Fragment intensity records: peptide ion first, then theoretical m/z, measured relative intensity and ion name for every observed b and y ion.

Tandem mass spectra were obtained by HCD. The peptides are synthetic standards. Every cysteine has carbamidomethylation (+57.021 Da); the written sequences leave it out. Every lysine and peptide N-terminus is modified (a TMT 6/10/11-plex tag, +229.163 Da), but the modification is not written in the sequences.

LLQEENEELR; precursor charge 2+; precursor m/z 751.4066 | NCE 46
175.12: 9999 = y1; 288.20: 6801 = y2; 343.25: 9101 = b1; 417.25: 1400 = y3; 456.34: 5600 = b2
546.29: 500 = y4; 584.40: 4399 = b3; 660.33: 1200 = y5; 713.44: 3300 = b4; 789.37: 800 = y6
842.48: 1800 = b5; 918.42: 300 = y7; 956.53: 1000 = b6; 1046.47: 200 = y8; 1085.57: 300 = b7
1159.56: 400 = y9

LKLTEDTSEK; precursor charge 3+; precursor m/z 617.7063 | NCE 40
343.25: 4799 = b1; 350.76: 3899 = b2(2+); 376.28: 8900 = y1; 407.30: 1700 = b3(2+); 457.83: 1999 = b4(2+)
505.32: 2800 = y2; 522.35: 1999 = b5(2+); 579.86: 9999 = b6(2+); 592.35: 3601 = y3; 630.38: 1500 = b7(2+)
673.90: 500 = b8(2+); 693.40: 8100 = y4; 700.51: 1400 = b2; 738.42: 1700 = b9(2+); 754.93: 1899 = y9(2+)
808.42: 2600 = y5; 813.60: 800 = b3; 914.64: 500 = b4; 937.47: 2400 = y6; 1038.52: 3601 = y7
1151.60: 2800 = y8; 1158.71: 2800 = b6; 1259.76: 700 = b7

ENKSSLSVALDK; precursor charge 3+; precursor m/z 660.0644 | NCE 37
359.21: 1200 = b1; 376.28: 8398 = y1; 415.76: 800 = b3(2+); 459.28: 2800 = b4(2+); 473.26: 800 = b2
491.30: 3601 = y2; 502.79: 3601 = b5(2+); 559.33: 3601 = b6(2+); 602.85: 9999 = b7(2+); 604.39: 3601 = y3
652.38: 3999 = b8(2+); 675.42: 5600 = y4; 687.90: 5200 = b9(2+); 744.45: 1200 = b10(2+); 753.47: 800 = y10(2+)
774.49: 1600 = y5; 801.96: 3999 = b11(2+); 810.49: 1200 = y11(2+); 861.52: 2800 = y6; 974.61: 400 = y7
1061.64: 800 = y8; 1148.67: 800 = y9; 1204.69: 400 = b7; 1303.76: 400 = b8; 1374.80: 400 = b9

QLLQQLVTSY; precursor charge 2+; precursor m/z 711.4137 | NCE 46
182.08: 1800 = y1; 269.11: 1000 = y2; 358.23: 6000 = b1; 471.31: 9999 = b2; 584.40: 8598 = b3
712.46: 6201 = b4; 840.51: 3601 = b5; 953.60: 300 = b6

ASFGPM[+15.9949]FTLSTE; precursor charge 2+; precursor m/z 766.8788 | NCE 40
148.06: 1300 = y1; 249.11: 1200 = y2; 301.21: 600 = b1; 336.14: 200 = y3; 388.24: 1400 = b2
535.31: 1899 = b3; 592.33: 9999 = b4; 689.38: 400 = b5; 836.42: 2400 = b6; 983.49: 400 = b7
1084.53: 200 = b8